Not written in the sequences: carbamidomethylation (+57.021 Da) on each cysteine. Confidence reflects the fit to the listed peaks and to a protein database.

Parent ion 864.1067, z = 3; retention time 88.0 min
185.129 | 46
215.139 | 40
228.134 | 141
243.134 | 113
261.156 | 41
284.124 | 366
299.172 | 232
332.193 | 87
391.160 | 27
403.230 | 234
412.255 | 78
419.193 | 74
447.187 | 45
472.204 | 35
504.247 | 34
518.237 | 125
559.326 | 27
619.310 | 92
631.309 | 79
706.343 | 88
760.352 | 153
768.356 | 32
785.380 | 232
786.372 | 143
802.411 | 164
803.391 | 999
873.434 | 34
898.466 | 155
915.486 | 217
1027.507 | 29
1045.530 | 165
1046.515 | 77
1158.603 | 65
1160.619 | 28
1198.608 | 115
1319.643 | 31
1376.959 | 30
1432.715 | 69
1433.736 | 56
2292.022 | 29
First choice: LNAIFNEIPADYAIELPSTN[Deamidated]AANK - almost certain, 98%
Modifications: deamidation on N20 | Theoretical neutral mass: 2589.2962 Da | Precursor error: +0.8 ppm | Share of listed intensity explained: 86% | Bond coverage: 15 of 23 | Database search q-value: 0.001 | Precursor neutral mass: 2589.298 Da | Order not shown by the fragments: L1-N2, N6-E7, P9-D11, Y12-A13, E15-L16, T19-N20, N23-K24
Annotated peaks: 185.13 (int. AI) | 215.14 (int. EI-CO) | 228.13 (b2) | 243.13 (int. EI) | 261.16 (y2) | 284.12 (int. PAD) | 299.17 (b3) | 332.19 (y3) | 391.16 (int. FNE) | 403.23 (y4) | 412.26 (b4) | 447.19 (int. PADY) | 472.20 (int. PSTN[Deamidated]A) | 504.25 (int. IFNE) | 559.33 (b5) | 619.31 (y6) | 631.31 (int. PADYAI) | 706.34 (y7) | 785.38 (b7-NH3) | 786.37 (y8-NH3) | 802.41 (b7) | 803.39 (y8) | 898.47 (b8-NH3) | 915.49 (b8) | 1027.51 (y10-H2O) | 1045.53 (y10) | 1158.60 (y11) | 1198.61 (b11) | 1432.72 (b13)

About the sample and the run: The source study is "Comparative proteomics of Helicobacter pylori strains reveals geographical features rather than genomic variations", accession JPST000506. Experimental condition: organism: Helicobacter pylori. The peptides come from proteins digested with trypsin.